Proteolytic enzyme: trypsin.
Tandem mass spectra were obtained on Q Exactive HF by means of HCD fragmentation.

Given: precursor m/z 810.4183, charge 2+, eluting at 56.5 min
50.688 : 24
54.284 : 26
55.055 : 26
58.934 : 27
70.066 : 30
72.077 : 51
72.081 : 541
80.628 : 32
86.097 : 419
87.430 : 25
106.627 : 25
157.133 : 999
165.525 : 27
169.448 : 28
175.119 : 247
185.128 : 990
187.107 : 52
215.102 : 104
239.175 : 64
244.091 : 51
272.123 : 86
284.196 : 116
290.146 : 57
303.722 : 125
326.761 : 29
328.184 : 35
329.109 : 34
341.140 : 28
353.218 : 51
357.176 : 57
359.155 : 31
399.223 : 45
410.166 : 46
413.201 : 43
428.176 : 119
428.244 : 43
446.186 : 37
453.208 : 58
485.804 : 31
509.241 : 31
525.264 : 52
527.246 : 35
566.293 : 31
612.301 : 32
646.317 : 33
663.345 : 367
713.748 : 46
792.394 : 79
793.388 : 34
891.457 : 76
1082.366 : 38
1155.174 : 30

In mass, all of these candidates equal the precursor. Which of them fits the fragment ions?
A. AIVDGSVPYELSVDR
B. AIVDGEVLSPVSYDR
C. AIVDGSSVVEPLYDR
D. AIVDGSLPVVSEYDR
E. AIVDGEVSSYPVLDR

C. Matches (b and y ions) = 5 for A, 6 for B, 10 for C, 6 for D and 5 for E.

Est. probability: 99%
Peaks accounted for: 157.13 is a2, 185.13 is b2, 72.08 is imm(V), 86.10 is imm(L/I), 663.35 is y5, 175.12 is y1, 284.20 is b3, 215.10 is VD internal, 272.12 is VDG internal, 792.39 is y6, 891.46 is y7, 453.21 is y3, 290.15 is y2, 525.26 is b6-H2O, 187.11 is SV internal, 399.22 is b4, 328.18 is IVD internal, 646.32 is y5-NH3, 612.30 is b7-H2O, 359.16 is VDGS internal, 566.29 is y4, 70.07 is imm(P)